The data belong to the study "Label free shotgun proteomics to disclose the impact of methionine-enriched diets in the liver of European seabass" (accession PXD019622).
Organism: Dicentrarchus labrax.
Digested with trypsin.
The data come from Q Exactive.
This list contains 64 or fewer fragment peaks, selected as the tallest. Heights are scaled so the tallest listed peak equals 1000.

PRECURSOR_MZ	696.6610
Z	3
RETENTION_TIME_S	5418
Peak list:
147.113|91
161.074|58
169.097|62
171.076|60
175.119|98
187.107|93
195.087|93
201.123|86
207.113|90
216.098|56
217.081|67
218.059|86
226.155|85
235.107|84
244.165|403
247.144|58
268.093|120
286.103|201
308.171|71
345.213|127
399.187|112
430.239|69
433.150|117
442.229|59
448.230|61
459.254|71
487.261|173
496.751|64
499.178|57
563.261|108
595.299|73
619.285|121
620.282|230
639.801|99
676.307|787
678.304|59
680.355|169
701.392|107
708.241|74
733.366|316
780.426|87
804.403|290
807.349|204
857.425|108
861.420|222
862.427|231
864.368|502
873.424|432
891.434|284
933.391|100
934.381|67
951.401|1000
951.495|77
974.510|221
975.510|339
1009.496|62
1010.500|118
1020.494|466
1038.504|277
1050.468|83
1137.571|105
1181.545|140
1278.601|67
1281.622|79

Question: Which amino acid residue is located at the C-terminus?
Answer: K (lysine).

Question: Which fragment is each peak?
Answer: 147.113 (y1 +K), 244.165 (y2 +P), 345.213 (y3 +T), 459.254 (y4 +N), 619.285 (y5 +C[Carbamidomethyl]), 676.307 (y6 +G), 807.349 (y7 +M), 864.368 (y8 +G), 951.401 (y9 +S), 1050.468 (y10 +V), 678.304 (y13^2+ +ASF), 563.261 (b4), 620.282 (b5 +G), 733.366 (b6 +I), 804.403 (b7 +A), 891.434 (b8 +S), 1038.504 (b9 +F), 1137.571 (b10 +V), 1281.622 (b12 +SG), 226.155 (y2-18), 442.229 (y4-17), 933.391 (y9-18), 934.381 (y9-17), 873.424 (b8-18), 1020.494 (b9-18), 169.097 (internal VS-18), 187.107 (internal VS), 195.087 (internal HG), 207.113 (internal SF-28), 216.098 (internal NT), 218.059 (internal GC[Carbamidomethyl]), 235.107 (internal SF), 247.144 (internal FV), 308.171 (internal HGI), 433.150 (internal GC[Carbamidomethyl]NT)

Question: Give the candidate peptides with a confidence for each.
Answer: YYVHGIASFVSGMGC[Carbamidomethyl]NTPK [99%]